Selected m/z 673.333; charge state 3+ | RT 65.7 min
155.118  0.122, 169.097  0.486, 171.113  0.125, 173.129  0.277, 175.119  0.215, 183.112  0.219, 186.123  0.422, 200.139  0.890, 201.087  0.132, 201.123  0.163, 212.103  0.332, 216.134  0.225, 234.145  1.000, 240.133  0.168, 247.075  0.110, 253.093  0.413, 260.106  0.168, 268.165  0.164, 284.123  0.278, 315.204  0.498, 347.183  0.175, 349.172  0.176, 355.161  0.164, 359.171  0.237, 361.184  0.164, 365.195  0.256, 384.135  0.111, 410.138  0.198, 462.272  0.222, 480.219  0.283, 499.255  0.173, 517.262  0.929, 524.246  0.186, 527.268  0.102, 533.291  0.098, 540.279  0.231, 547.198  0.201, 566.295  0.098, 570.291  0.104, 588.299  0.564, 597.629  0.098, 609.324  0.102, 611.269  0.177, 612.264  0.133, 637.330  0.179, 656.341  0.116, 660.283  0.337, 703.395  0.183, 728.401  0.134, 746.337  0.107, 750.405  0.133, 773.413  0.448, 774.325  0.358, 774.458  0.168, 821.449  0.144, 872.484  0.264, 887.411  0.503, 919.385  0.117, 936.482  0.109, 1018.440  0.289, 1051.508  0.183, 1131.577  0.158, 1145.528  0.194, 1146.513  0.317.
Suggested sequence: NIHDMYLMQVK(+57.02)APADSK
Confidence: strong, 90%
Formula: C87H140N24O27S2
Bond coverage: 12 of 16
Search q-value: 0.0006
From protein: ABC-type transporter, periplasmic component (Rmet_3518, Q1LHI6)
Residues: 355-371
Protein's organism: Cupriavidus metallidurans
Residues the ladder does not order: N1-H3, P13-A14, S16-K17
Identified fragments:
155.118  0.122 (none), 169.097  0.486 (int(AP)), 171.113  0.125 (none), 173.129  0.277 (none), 175.119  0.215 (none), 183.112  0.219 (none), 186.123  0.422 (none), 200.139  0.890 (a2), 201.087  0.132 (none), 201.123  0.163 (none), 212.103  0.332 (none), 216.134  0.225 (y2-H2O), 234.145  1.000 (y2), 240.133  0.168 (int(APA)), 247.075  0.110 (int(DM)), 253.093  0.413 (int(HD)), 260.106  0.168 (int(MQ)), 268.165  0.164 (none), 284.123  0.278 (int(PAD)), 315.204  0.498 (none), 347.183  0.175 (b3-H2O), 349.172  0.176 (y3), 355.161  0.164 (int(APAD)), 359.171  0.237 (none), 361.184  0.164 (none), 365.195  0.256 (b3), 384.135  0.111 (int(HDM)), 410.138  0.198 (int(DMY)), 462.272  0.222 (none), 480.219  0.283 (b4), 499.255  0.173 (y5-H2O), 517.262  0.929 (y5), 524.246  0.186 (none), 527.268  0.102 (none), 533.291  0.098 (none), 540.279  0.231 (none), 547.198  0.201 (int(HDMY)), 566.295  0.098 (y10++), 570.291  0.104 (y6-H2O), 588.299  0.564 (y6), 597.629  0.098 (none), 609.324  0.102 (none), 611.269  0.177 (b5), 612.264  0.133 (none), 637.330  0.179 (none), 656.341  0.116 (none), 660.283  0.337 (none), 703.395  0.183 (none), 728.401  0.134 (none), 746.337  0.107 (none), 750.405  0.133 (none), 773.413  0.448 (y7), 774.325  0.358 (b6), 774.458  0.168 (none), 821.449  0.144 (none), 872.484  0.264 (y8), 887.411  0.503 (b7), 919.385  0.117 (none), 936.482  0.109 (none), 1018.440  0.289 (b8), 1051.508  0.183 (none), 1131.577  0.158 (y10), 1145.528  0.194 (none), 1146.513  0.317 (b9).

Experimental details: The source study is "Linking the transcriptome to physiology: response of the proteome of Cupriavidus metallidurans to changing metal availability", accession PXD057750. The origin of the sample is Cupriavidus metallidurans CH34. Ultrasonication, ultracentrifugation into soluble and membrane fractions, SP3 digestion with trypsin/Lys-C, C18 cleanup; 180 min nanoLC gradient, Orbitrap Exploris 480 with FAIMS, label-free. Sample conditions: medium: Tris-buffered mineral salt medium with sodium gluconate. Proteolysis: trypsin. Acquisition details: instrument Orbitrap Exploris 480, fragmentation HCD.